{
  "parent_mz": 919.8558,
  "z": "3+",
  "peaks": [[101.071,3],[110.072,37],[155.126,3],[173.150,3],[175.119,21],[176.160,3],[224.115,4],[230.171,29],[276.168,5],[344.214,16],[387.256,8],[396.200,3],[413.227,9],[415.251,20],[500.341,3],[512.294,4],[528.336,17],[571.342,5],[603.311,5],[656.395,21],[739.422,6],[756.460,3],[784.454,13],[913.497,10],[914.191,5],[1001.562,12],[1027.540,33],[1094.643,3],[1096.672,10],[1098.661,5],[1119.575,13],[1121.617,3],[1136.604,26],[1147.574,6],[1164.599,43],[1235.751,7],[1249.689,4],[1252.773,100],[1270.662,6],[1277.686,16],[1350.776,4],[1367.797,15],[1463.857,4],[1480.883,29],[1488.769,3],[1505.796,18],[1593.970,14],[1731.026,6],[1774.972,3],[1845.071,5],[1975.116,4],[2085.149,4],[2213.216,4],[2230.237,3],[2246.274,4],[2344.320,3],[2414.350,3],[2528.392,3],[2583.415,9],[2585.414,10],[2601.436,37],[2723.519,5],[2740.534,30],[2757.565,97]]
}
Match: (tmt)-NALQQENHIIDGVK(tmt)VQVHTR (almost certain, 99%)
Modified residues: a TMT 6/10/11-plex tag on the N-terminus and a TMT 6/10/11-plex tag on K14 | Calculated monoisotopic mass: 2756.5451 Da | Precursor mass error: +0.2 ppm | Explained intensity: 82% | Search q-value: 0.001 | Protein: SRA stem-loop-interacting RNA-binding protein, mitochondrial (SLIRP, Q9GZT3) | Neutral mass: 2756.546 Da | Stretches of unproven order: G12-V13, V15-Q16
Annotated peaks: y1 = 175.12 | y2 = 276.17 | y3 = 413.23 | y4 = 512.29 | y6 = 739.42 | y7 = 1096.67 | y9 = 1252.77 | y10 = 1367.80 | y11 = 1480.88 | y12 = 1593.97 | y13 = 1731.03 | y14 = 1845.07 | y17 = 2230.24 | y19 = 2414.35 | b1 = 344.21 | b2 = 415.25 | b3 = 528.34 | b4 = 656.40 | b5 = 784.45 | b6 = 913.50 | b7 = 1027.54 | b8 = 1164.60 | b9 = 1277.69 | b11 = 1505.80 | b16 = 2246.27 | y3-NH3 = 396.20 | y9-NH3 = 1235.75 | y10-NH3 = 1350.78 | y11-NH3 = 1463.86 | y16-NH3 = 2085.15 | y17-NH3 = 2213.22 | b8-NH3 = 1147.57 | b11-NH3 = 1488.77 | b14-NH3++ = 1001.56 | a2 = 387.26 | a3 = 500.34 | a5 = 756.46 | a8 = 1136.60 | a9 = 1249.69 | p-NH3+++ = 914.19 | p = 2757.57 | imm. Q = 101.07 | imm. H = 110.07 | cleaved tag = 230.17

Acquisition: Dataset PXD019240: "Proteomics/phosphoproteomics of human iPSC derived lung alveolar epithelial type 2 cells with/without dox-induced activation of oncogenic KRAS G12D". This one is from Homo sapiens. Conditions of this sample: strain: iPSC line with NKX2-1 GFP and SFTPC tdTomato reporters; material: iPSC-derived alveolar epithelial type 2 cells; genotype: doxycycline-inducible KRAS G12D in AAVS1; extract: whole proteome; tmt mix: doxycycline vs vehicle. Cleaved with trypsin. For these measurements the instrument was Q Exactive HF-X. Note that fragments of known charge are reported as if singly charged.